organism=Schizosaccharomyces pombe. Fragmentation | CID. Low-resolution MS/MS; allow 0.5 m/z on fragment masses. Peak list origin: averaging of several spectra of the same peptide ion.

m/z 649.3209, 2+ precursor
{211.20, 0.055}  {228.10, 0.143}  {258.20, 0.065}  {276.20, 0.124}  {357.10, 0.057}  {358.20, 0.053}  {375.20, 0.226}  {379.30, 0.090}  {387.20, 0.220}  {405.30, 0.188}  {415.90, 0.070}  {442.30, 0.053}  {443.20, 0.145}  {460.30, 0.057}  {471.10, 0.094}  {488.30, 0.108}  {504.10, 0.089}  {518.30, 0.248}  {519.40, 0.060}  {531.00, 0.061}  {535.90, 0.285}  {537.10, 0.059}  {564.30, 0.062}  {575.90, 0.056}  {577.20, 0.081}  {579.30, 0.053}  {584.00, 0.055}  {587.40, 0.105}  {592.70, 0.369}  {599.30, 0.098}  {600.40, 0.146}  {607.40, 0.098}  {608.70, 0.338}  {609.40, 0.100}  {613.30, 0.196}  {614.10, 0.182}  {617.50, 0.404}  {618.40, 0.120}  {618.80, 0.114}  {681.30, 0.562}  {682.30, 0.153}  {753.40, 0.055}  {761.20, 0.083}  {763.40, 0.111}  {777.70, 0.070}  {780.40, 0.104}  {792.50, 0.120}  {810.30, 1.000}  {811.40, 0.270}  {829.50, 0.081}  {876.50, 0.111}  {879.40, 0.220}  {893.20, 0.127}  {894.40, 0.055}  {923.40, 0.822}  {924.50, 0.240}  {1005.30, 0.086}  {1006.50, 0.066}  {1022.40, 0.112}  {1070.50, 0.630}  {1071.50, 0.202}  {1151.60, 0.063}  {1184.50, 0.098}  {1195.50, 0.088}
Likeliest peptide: INM(ox)IEYLEEK (prob. 0.99)
Modified residues: oxidation on M3
Molecular formula: C57H92N12O20S
Calculated monoisotopic mass: 1296.6272 Da
Explained intensity: 71%
Order not shown by the fragments: none
Ion assignments: 211.20 = b2-NH3, 228.10 = b2, 258.20 = y2-H2O, 276.20 = y2, 357.10 = b3-H2O, 375.20 = b3, 387.20 = y3-H2O, 405.30 = y3, 460.30 = a4, 471.10 = b4-NH3, 488.30 = b4, 518.30 = y4, 519.40 = y4 isotope, 535.90 = y8(2+), 584.00 = y9-H2O(2+), 592.70 = y9(2+), 599.30 = b5-H2O, 600.40 = b5-NH3, 617.50 = b5, 618.40 = b5 isotope, 681.30 = y5, 682.30 = y5 isotope, 763.40 = b6-NH3, 780.40 = b6, 810.30 = y6, 811.40 = y6 isotope, 876.50 = b7-NH3, 923.40 = y7, 924.50 = y7 isotope, 1022.40 = b8, 1070.50 = y8, 1071.50 = y8 isotope, 1151.60 = b9, 1184.50 = y9